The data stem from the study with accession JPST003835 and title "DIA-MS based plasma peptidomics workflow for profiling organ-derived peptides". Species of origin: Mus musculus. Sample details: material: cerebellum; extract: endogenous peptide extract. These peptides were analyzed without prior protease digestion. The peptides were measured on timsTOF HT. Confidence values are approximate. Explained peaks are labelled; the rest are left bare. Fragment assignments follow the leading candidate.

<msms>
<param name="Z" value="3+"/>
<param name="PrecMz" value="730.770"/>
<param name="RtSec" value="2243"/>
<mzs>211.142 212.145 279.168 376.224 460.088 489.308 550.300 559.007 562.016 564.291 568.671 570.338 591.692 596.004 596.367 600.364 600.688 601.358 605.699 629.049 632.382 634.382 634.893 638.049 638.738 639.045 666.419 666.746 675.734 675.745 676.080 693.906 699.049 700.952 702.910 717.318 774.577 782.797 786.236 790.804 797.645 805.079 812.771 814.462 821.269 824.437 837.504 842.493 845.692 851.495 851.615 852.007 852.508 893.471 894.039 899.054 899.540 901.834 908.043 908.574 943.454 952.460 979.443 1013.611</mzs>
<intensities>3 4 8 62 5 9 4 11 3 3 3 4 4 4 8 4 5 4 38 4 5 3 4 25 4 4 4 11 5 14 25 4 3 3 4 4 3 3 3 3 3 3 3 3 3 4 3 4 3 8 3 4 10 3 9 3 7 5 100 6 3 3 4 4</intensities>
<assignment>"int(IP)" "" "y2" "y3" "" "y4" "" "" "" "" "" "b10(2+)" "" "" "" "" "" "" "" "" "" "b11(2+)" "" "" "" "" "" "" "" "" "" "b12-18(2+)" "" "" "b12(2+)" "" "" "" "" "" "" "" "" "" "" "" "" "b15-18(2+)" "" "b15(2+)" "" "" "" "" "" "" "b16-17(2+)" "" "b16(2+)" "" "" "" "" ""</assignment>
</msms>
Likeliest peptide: MLRQILGQAKKHPSLIPLF
Estimated confidence: 90%
PTMs: none | Elemental formula: C102H172N28O23S | Calculated monoisotopic mass: 2189.2871 Da | Share of listed intensity explained: 41% | Cleavages seen: 6 of 18 | From protein: Cytochrome c oxidase subunit NDUFA4 (Ndufa4, Q62425) | Protein positions: 1-19 | Species: Mus musculus | Measured neutral mass: 2189.288 Da | Residues the ladder does not order: M1-K10, P13-L15, L18-F19